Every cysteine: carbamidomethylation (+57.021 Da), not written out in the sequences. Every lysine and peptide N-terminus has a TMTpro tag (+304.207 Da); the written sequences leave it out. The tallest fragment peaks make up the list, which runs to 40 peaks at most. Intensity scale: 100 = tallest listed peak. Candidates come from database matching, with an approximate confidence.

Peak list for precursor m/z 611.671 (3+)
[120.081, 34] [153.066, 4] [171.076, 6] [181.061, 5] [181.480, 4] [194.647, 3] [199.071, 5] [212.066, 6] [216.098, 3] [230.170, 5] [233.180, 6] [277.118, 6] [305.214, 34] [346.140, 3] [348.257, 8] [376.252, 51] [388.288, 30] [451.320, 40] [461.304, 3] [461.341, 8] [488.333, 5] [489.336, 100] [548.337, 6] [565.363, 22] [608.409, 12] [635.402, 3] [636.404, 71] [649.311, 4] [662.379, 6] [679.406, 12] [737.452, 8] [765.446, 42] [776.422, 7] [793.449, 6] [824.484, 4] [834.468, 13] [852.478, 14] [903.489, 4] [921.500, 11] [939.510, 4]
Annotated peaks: y1 +K (451.32), y2 +N (565.36), y3 +N (679.41), y4 +N (793.45), b1 +A (376.25), b2 +L (489.34), b3 +F (636.40), b4 +E (765.45), b5 +S (852.48), b6 +S (939.51), y2-NH3 (548.34), y3-NH3 (662.38), y4-NH3 (776.42), b5-H2O (834.47), b6-H2O (921.50), a1 (348.26), a2 (461.34), a3 (608.41), a4 (737.45), a5 (824.48), TN internal (216.10), FE internal (277.12), immonium F (120.08), tag ion (305.21)
Candidates:
* ALFESSTNNNK, probability 0.99
Mods: only the fixed ones
Chemical formula: C67[13C]14H131N17[15N]4O26
Backbone bonds with an ion: 10 of 10
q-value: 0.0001
From protein: Unconventional myosin-VI (Myo6, Q64331)
Residues: 619-629
Protein's organism: Mus musculus
Neutral mass: 1831.991 Da

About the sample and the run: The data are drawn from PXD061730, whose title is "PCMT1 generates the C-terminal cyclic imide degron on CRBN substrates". Organisms in this study: Homo sapiens and Mus musculus. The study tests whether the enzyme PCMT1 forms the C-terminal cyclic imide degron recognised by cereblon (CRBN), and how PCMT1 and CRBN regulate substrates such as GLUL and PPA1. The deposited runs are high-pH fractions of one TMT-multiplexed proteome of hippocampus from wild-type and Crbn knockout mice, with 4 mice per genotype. Experimental condition: run type: fraction series; material: hippocampus; tmt channels: wild type and Crbn knockout mice (4 each); fraction: 14. Proteins were digested with trypsin. Precursors were fragmented using HCD; instrument: Orbitrap Eclipse.